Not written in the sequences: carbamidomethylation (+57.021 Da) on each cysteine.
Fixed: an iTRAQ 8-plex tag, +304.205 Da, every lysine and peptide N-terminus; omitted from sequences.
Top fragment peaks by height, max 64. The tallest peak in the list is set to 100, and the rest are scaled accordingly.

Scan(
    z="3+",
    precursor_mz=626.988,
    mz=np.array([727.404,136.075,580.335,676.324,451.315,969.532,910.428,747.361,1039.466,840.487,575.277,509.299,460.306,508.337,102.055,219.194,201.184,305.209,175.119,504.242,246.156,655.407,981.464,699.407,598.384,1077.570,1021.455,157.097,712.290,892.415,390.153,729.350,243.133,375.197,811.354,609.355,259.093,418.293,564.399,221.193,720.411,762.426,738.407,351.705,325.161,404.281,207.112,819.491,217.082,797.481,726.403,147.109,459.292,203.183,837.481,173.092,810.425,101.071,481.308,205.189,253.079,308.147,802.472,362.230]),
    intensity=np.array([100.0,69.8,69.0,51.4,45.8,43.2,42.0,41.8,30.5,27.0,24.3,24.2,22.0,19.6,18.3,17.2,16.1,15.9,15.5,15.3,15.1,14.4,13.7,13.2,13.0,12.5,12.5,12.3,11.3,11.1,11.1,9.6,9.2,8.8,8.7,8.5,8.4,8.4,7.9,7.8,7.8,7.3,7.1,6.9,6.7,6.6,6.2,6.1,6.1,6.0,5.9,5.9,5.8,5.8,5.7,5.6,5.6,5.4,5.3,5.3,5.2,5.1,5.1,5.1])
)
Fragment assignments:
* 175.119 = y1 +R
* 246.156 = y2 +A
* 375.197 = y3 +Q(deam)
* 504.242 = y4 +E
* 575.277 = y5 +A
* 676.324 = y6 +T
* 747.361 = y7 +A
* 910.428 = y8 +Y
* 1039.466 = y9 +E
* 362.230 = b1 +G
* 509.299 = b2 +F
* 580.335 = b3 +A
* 727.404 = b4 +F
* 840.487 = b5 +I
* 969.532 = b6 +E
* 729.350 = y7-18
* 892.415 = y8-18
* 1021.455 = y9-18
* 481.308 = a2
* 699.407 = a4
* 173.092 = internal AT
* 243.133 = internal IE
* 259.093 = internal EQ(deam)
* 102.055 = imm E
* 136.075 = imm Y
* 305.209 = cleaved tag
Putative IDs:
#1 GFAFIEYATAEQ(deam)AR, probability 0.99
Mods: deamidation on Q12
Share of listed intensity explained: 65%
Bond coverage: 13 of 13
Taxon: Phaeodactylum tricornutum

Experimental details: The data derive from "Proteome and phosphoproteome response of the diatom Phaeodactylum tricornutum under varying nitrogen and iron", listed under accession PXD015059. Sample species: Phaeodactylum tricornutum. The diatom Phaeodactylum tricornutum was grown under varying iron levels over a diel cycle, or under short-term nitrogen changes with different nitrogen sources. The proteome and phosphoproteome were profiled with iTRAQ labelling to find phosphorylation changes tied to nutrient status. Conditions of this sample: material: cells. Protein digestion was performed with trypsin. Data acquired on LTQ Orbitrap Velos.